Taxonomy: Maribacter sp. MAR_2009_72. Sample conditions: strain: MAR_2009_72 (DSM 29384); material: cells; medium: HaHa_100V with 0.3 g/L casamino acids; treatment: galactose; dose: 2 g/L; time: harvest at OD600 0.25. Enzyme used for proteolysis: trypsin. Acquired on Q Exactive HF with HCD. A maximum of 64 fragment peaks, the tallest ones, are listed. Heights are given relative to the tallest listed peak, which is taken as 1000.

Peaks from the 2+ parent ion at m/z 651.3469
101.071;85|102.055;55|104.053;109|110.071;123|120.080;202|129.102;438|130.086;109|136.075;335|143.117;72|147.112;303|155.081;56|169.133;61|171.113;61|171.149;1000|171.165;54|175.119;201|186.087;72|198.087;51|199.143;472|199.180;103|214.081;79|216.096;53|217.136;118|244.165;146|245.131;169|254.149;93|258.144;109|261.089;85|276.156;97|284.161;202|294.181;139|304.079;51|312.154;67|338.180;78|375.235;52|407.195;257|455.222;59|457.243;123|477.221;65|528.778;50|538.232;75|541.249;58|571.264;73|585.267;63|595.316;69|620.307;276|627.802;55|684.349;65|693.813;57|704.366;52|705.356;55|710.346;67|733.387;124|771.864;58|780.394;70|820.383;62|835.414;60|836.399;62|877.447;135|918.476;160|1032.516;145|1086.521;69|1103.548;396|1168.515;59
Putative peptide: VVANGQIYYFK
Probability correct: 99%
Calculated monoisotopic mass: 1300.6816 Da
Matched intensity: 54%
Bond coverage: 8 of 10
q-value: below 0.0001
Observed mass: 1300.679 Da
Labelled peaks:
101.071;85 (Imm-Q)|102.055;55 (unknown)|104.053;109 (unknown)|110.071;123 (unknown)|120.080;202 (Imm-F)|129.102;438 (y1-H2O)|130.086;109 (y1-NH3)|136.075;335 (Imm-Y)|143.117;72 (internal VA-CO)|147.112;303 (y1)|155.081;56 (unknown)|169.133;61 (unknown)|171.113;61 (internal VA)|171.149;1000 (a2)|171.165;54 (unknown)|175.119;201 (unknown)|186.087;72 (internal AN)|198.087;51 (unknown)|199.143;472 (b2)|199.180;103 (unknown)|214.081;79 (unknown)|216.096;53 (unknown)|217.136;118 (unknown)|244.165;146 (unknown)|245.131;169 (unknown)|254.149;93 (unknown)|258.144;109 (unknown)|261.089;85 (unknown)|276.156;97 (unknown)|284.161;202 (unknown)|294.181;139 (y2)|304.079;51 (unknown)|312.154;67 (unknown)|338.180;78 (unknown)|375.235;52 (unknown)|407.195;257 (unknown)|455.222;59 (unknown)|457.243;123 (y3)|477.221;65 (unknown)|528.778;50 (unknown)|538.232;75 (unknown)|541.249;58 (unknown)|571.264;73 (unknown)|585.267;63 (unknown)|595.316;69 (unknown)|620.307;276 (y4)|627.802;55 (unknown)|684.349;65 (unknown)|693.813;57 (unknown)|704.366;52 (unknown)|705.356;55 (unknown)|710.346;67 (unknown)|733.387;124 (y5)|771.864;58 (unknown)|780.394;70 (unknown)|820.383;62 (unknown)|835.414;60 (unknown)|836.399;62 (unknown)|877.447;135 (unknown)|918.476;160 (y7)|1032.516;145 (y8)|1086.521;69 (y9-NH3)|1103.548;396 (y9)|1168.515;59 (unknown)